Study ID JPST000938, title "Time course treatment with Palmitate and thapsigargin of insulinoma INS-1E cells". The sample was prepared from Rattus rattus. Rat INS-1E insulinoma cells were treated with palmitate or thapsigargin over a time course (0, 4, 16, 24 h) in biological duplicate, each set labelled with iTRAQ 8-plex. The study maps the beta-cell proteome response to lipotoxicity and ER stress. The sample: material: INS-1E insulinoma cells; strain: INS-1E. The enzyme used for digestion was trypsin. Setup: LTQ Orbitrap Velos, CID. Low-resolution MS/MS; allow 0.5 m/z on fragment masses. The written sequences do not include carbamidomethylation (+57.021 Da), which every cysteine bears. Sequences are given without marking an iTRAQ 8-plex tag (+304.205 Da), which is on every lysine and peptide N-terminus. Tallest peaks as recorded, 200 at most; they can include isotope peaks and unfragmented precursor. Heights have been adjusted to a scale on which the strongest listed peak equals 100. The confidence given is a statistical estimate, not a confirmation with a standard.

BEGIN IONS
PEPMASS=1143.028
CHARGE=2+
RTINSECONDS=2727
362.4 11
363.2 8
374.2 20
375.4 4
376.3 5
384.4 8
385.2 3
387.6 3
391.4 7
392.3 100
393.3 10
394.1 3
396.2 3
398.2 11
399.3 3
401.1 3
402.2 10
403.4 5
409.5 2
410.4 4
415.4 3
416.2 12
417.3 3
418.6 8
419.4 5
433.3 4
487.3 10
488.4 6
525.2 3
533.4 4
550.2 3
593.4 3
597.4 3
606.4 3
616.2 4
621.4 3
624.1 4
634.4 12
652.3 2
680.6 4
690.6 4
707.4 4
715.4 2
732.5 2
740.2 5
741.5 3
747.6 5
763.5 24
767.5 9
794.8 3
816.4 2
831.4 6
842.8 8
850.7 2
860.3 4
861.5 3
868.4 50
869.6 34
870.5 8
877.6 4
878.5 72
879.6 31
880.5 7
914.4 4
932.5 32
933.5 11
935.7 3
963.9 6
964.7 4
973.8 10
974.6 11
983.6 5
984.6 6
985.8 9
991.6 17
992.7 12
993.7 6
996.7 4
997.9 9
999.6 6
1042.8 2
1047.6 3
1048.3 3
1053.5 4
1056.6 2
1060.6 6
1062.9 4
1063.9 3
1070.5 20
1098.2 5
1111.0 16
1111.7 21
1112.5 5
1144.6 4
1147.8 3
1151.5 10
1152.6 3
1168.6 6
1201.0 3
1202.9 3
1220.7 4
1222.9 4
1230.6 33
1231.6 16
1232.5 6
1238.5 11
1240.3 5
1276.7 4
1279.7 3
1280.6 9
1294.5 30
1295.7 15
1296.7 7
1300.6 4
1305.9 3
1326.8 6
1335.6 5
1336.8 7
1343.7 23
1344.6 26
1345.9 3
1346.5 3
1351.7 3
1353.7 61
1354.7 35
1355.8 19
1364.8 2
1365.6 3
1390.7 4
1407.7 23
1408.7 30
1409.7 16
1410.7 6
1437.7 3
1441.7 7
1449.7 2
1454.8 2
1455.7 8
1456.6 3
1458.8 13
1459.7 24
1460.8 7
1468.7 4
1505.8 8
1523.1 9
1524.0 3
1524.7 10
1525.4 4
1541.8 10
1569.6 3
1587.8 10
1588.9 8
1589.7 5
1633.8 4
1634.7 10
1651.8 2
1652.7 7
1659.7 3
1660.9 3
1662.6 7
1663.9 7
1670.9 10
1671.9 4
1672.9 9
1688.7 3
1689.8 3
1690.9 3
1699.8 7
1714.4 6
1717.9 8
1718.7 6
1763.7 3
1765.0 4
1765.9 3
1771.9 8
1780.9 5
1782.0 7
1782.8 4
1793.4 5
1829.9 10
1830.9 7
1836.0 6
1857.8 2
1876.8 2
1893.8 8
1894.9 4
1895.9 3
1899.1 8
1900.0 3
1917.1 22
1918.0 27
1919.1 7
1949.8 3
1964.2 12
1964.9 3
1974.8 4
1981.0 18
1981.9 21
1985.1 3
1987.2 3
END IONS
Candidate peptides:
* SLEEDICSDTSFM(ox)FQR (0.90)
Modifications: oxidation on M13; Chemical formula: C89[13C]7H149N24[15N]O35S2; Theoretical neutral mass: 2284.0295 Da; Share of listed intensity explained: 33%; Protein: Annexin A4 (Anxa4, P55260); Order not fixed by the main ion series: L2-E3, C7-S8, M13-R16
Annotation: 392.3 b1 | 393.3 b1+i | 433.3 y3-17 | 487.3 b2-18 | 597.4 y4 | 606.4 a3 | 634.4 b3 | 763.5 b4 | 831.4 y6 | 878.5 b5 | 879.6 b5+i | 932.5 y7 | 933.5 y7+i | 991.6 b6 | 992.7 b6+i | 1047.6 y8 | 1220.7 b8-18 | 1276.7 y10-18 | 1294.5 y10 | 1295.7 y10+i | 1335.6 b9-18 | 1353.7 b9 | 1354.7 b9+i | 1390.7 y11-17 | 1407.7 y11 | 1454.8 b10 | 1541.8 b11 | 1634.7 y13-17 | 1651.8 y13 | 1670.9 b12-18 | 1671.9 b12-18+i | 1876.8 y15-17 | 1893.8 y15 | 1894.9 y15+i | 1964.9 b14-18